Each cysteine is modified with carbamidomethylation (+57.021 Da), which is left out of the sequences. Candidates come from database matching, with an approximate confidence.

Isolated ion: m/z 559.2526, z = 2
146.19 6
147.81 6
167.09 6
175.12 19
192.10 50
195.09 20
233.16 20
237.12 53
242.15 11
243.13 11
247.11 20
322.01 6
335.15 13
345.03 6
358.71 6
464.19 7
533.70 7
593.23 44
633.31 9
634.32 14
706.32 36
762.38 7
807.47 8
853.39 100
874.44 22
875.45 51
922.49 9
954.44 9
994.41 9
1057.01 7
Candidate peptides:
- YTFIEECR	99%
Modified residues: only the fixed ones
Molecular formula: C49H72N12O16S
Precursor error: -0.3 ppm
Explained intensity: 53%
Protein match: T-complex protein 1 subunit zeta (cct-6, P46550)
Protein's organism: Caenorhabditis elegans
Order not shown by the fragments: none
Peak labels: 175.12 y1 | 237.12 a2 | 243.13 IE internal | 247.11 b2-H2O | 335.15 y2 | 464.19 y3 | 593.23 y4 | 706.32 y5 | 853.39 y6 | 954.44 y7

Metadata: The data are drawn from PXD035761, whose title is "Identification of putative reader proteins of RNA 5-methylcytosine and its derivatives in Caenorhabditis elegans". Taxonomy: Caenorhabditis elegans. Whole-worm lysate pulldown with biotinylated modified RNA baits; TCEP reduction, iodoacetamide alkylation, Lys-C/trypsin digestion, C18 desalting; nano RP-LC (50 cm EASY-Spray C18, 4 h gradient) on Q Exactive, DDA top-15 HCD; MaxQuant, iBAQ. The sample: material: whole worm lysate, RNA bait pulldown; time: gravid adult; medium: NGM plates with E. coli HB101. Proteins were subjected to digestion with trypsin. The instrument was Q Exactive. Fragment peaks have been charge-reduced to 1+ wherever their charge could be determined.